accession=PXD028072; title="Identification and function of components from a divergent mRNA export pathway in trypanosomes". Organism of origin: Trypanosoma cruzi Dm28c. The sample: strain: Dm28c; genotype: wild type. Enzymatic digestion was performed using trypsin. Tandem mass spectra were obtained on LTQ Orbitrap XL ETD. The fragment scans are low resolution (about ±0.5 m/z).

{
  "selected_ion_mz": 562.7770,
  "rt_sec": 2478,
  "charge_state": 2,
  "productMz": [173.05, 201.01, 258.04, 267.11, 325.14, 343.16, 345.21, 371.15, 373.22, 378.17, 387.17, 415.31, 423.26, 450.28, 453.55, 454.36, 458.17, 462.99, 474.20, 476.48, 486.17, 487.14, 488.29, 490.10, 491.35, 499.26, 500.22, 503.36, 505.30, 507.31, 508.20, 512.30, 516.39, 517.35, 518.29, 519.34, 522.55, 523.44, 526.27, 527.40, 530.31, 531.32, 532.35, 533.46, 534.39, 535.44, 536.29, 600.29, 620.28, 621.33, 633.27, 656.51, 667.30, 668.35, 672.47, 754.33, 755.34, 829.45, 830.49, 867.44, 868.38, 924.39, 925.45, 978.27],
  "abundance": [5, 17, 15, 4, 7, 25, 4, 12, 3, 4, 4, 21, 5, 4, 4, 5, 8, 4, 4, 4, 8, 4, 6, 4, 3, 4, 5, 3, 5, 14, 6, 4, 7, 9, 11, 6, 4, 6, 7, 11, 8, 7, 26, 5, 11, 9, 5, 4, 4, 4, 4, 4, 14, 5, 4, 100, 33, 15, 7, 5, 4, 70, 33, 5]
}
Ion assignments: y3 (423.26); y5 (667.30); y6 (754.33); y7 (867.44); y8 (924.39); y9^2 (527.40); b2 (201.01); b3 (258.04); b4 (371.15); b5 (458.17); y9-H2O^2 (518.29); a2 (173.05); a4 (343.16); y5 isotope (668.35); y6 isotope (755.34); y8 isotope (925.45)
Assignment: AEGISDEYLK - 0.99
Elemental formula: C49H77N11O19
Monoisotopic mass: 1123.5397 Da
Species: Trypanosoma cruzi